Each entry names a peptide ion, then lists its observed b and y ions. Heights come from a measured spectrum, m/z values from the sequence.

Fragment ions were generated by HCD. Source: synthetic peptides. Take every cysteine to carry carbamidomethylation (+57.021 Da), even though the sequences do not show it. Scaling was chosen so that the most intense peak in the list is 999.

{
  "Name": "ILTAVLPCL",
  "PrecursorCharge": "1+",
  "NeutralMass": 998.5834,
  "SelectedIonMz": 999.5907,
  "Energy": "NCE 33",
  "mz_values": [389.185, 498.329, 292.133, 399.260, 502.269, 227.175, 328.223, 611.413],
  "intensity_values": [999, 370, 320, 300, 180, 160, 120, 30],
  "annotation": ["y_3", "b_5", "y_2", "b_4", "y_4", "b_2", "b_3", "b_6"]
}

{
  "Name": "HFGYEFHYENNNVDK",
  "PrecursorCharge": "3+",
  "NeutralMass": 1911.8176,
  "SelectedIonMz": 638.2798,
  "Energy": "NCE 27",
  "mz_values": [589.294, 888.387, 814.852, 285.135, 995.443, 459.698, 781.330, 147.113, 776.816, 262.140, 634.262, 640.289, 832.380, 883.863, 826.350, 566.755, 662.773, 719.794, 541.230, 703.337, 918.389, 505.219, 786.342],
  "intensity_values": [999, 649, 609, 410, 410, 330, 310, 290, 250, 240, 220, 220, 220, 160, 120, 110, 100, 100, 90, 90, 80, 60, 60],
  "annotation": ["y_5", "y_14(2+)", "y_13(2+)", "b_2", "y_8", "b_7(2+)", "b_6", "y_1", "b_12(2+)", "y_2", "b_5", "y_10(2+)", "y_7", "b_14(2+)", "b_13(2+)", "y_9(2+)", "b_10(2+)", "b_11(2+)", "b_8(2+)", "y_6", "b_7", "b_4", "y_12(2+)"]
}

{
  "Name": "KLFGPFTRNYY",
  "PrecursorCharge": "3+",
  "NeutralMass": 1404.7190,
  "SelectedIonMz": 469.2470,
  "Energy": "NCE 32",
  "mz_values": [716.336, 446.276, 182.081, 531.298, 863.405, 543.329, 615.289, 242.186, 690.397, 612.830, 389.255, 474.277, 345.145, 480.732, 1061.589],
  "intensity_values": [999, 939, 799, 430, 390, 250, 240, 120, 120, 110, 80, 80, 70, 40, 40],
  "annotation": ["y_5", "b_4", "y_1", "b_9(2+)", "y_6", "b_5", "y_4", "b_2", "b_6", "b_10(2+)", "b_3", "b_8(2+)", "y_2", "y_7(2+)", "b_9"]
}

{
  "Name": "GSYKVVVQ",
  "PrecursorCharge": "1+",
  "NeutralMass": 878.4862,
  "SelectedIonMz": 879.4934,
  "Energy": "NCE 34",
  "mz_values": [535.287, 634.356, 733.424, 436.219, 308.124, 572.377, 246.145, 147.076, 444.282],
  "intensity_values": [999, 629, 240, 210, 60, 60, 50, 40, 30],
  "annotation": ["b_5", "b_6", "b_7", "b_4", "b_3", "y_5", "y_2", "y_1", "y_4"]
}

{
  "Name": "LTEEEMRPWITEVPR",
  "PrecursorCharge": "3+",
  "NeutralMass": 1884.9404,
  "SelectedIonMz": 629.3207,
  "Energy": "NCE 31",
  "mz_values": [836.412, 886.935, 771.890, 642.848, 707.369, 601.330, 215.139, 175.119, 371.240, 997.547, 577.327, 272.172, 500.283, 714.414, 856.422, 186.124, 499.277, 889.408, 1172.541],
  "intensity_values": [999, 569, 509, 300, 270, 230, 210, 170, 160, 160, 120, 90, 70, 50, 40, 30, 20, 20, 20],
  "annotation": ["y_13(2+)", "y_14(2+)", "y_12(2+)", "y_10(2+)", "y_11(2+)", "y_5", "b_2", "y_1", "y_3", "y_8", "y_9(2+)", "y_2", "y_4", "y_6", "b_14(2+)", "y_3(2+)", "y_8(2+)", "b_7", "b_9"]
}

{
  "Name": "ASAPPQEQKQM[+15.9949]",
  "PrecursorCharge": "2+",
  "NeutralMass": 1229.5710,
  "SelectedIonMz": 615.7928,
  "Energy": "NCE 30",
  "mz_values": [501.240, 904.419, 452.713, 1001.472, 469.241, 536.758, 166.053, 422.207, 550.265, 679.308, 937.474, 294.112, 327.166],
  "intensity_values": [999, 120, 80, 70, 60, 60, 40, 20, 20, 20, 20, 10, 10],
  "annotation": ["y_8(2+)", "y_7", "y_7(2+)", "y_8", "b_9(2+)", "y_9(2+)", "y_1", "y_3", "y_4", "y_5", "b_9", "y_2", "b_4"]
}

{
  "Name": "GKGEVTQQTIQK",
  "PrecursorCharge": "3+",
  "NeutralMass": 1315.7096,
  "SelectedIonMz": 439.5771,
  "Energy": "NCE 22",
  "mz_values": [617.362, 489.303, 471.256, 572.304, 745.420, 286.656, 147.113, 388.255, 275.171, 350.685, 700.362, 423.738, 372.188, 186.124, 373.214, 414.714, 309.184, 465.238, 245.155, 585.809, 828.421, 846.468, 521.780, 929.469, 236.132, 1042.553],
  "intensity_values": [999, 759, 749, 390, 350, 330, 300, 270, 220, 200, 190, 170, 160, 150, 130, 130, 90, 90, 60, 60, 60, 60, 40, 40, 20, 20],
  "annotation": ["y_5", "y_4", "b_5", "b_6", "y_6", "b_6(2+)", "y_1", "y_3", "y_2", "b_7(2+)", "b_7", "y_7(2+)", "b_4", "b_2", "y_6(2+)", "b_8(2+)", "y_5(2+)", "b_9(2+)", "y_4(2+)", "b_11(2+)", "b_8", "y_7", "b_10(2+)", "b_9", "b_5(2+)", "b_10"]
}

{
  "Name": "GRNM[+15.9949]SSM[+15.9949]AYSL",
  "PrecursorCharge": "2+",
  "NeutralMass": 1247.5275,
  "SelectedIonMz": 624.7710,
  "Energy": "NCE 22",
  "mz_values": [559.224, 1030.408, 219.134, 515.708, 867.345, 434.176, 382.197, 796.308, 132.102, 649.272, 1117.440, 475.208, 562.240, 398.657, 214.130, 453.234, 600.270],
  "intensity_values": [999, 909, 829, 719, 539, 300, 170, 140, 60, 60, 60, 50, 50, 40, 30, 30, 20],
  "annotation": ["b_10(2+)", "b_9", "y_2", "b_9(2+)", "b_8", "b_8(2+)", "y_3", "b_7", "y_1", "b_6", "b_10", "b_4", "b_5", "b_7(2+)", "b_2", "y_4", "y_5"]
}

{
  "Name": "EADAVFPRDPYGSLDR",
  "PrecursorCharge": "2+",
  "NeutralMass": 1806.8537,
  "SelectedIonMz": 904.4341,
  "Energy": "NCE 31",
  "mz_values": [746.881, 807.400, 1001.469, 175.119, 1633.749, 839.913, 387.151, 588.294],
  "intensity_values": [999, 937, 687, 312, 187, 125, 62, 62],
  "annotation": ["y_13(2+)", "y_7", "b_9", "y_1", "b_15", "y_15(2+)", "b_4", "y_10(2+)"]
}

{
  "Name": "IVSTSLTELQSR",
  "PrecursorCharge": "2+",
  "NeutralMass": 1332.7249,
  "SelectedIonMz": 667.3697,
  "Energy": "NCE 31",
  "mz_values": [1121.580, 213.160, 733.384, 933.500, 846.468, 632.336, 1034.548, 503.294, 300.192, 390.210, 262.151, 1220.648, 175.119, 488.271],
  "intensity_values": [999, 529, 490, 300, 230, 170, 170, 150, 120, 100, 80, 70, 50, 30],
  "annotation": ["y_10", "b_2", "y_6", "y_8", "y_7", "y_5", "y_9", "y_4", "b_3", "y_3", "y_2", "y_11", "y_1", "b_5"]
}

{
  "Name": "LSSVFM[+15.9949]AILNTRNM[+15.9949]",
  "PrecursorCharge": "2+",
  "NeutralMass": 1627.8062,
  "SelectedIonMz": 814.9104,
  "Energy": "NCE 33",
  "mz_values": [764.372, 948.493, 877.456, 651.288, 1095.529, 1242.597, 537.245, 166.053, 201.123, 288.155, 436.197, 752.365, 387.224, 280.096, 621.802, 681.328, 548.268, 1349.725],
  "intensity_values": [999, 759, 579, 549, 350, 350, 250, 160, 140, 140, 140, 90, 80, 60, 50, 40, 30, 30],
  "annotation": ["y_6", "y_8", "y_7", "y_5", "y_9", "y_10", "y_4", "y_1", "b_2", "b_3", "y_3", "b_7", "b_4", "y_2", "y_10(2+)", "b_6", "y_9(2+)", "b_12"]
}

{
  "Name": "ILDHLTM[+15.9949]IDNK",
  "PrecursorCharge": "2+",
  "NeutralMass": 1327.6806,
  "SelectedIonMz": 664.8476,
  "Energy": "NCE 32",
  "mz_values": [261.156, 479.261, 737.350, 592.345, 494.250, 551.763, 840.428, 850.434, 608.306, 1068.539, 147.113, 376.183, 1102.520, 693.393, 227.175, 987.493, 489.267, 953.512, 420.718, 342.202, 636.302, 1182.582, 1215.604],
  "intensity_values": [999, 430, 410, 370, 360, 360, 290, 290, 260, 260, 240, 230, 220, 180, 170, 150, 100, 90, 80, 70, 70, 50, 30],
  "annotation": ["y_2", "b_4", "y_6", "b_5", "y_8(2+)", "y_9(2+)", "b_7", "y_7", "y_10(2+)", "b_9", "y_1", "y_3", "y_9", "b_6", "b_2", "y_8", "y_4", "b_8", "b_7(2+)", "b_3", "y_5", "b_10", "y_10"]
}

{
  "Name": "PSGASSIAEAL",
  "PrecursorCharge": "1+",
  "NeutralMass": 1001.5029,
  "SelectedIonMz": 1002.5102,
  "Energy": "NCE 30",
  "mz_values": [313.151, 400.183, 487.215, 800.378, 600.299, 871.416, 671.336, 242.114, 185.092, 203.139],
  "intensity_values": [999, 819, 619, 529, 450, 450, 430, 250, 140, 50],
  "annotation": ["b_4", "b_5", "b_6", "b_9", "b_7", "b_10", "b_8", "b_3", "b_2", "y_2"]
}

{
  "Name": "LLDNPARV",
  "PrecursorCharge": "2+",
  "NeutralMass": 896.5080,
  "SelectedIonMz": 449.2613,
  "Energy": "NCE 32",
  "mz_values": [671.347, 556.320, 442.277, 784.431, 227.175, 342.202, 221.642, 274.187, 345.224],
  "intensity_values": [999, 500, 360, 260, 120, 50, 30, 20, 20],
  "annotation": ["y_6", "y_5", "y_4", "y_7", "b_2", "b_3", "y_4(2+)", "y_2", "y_3"]
}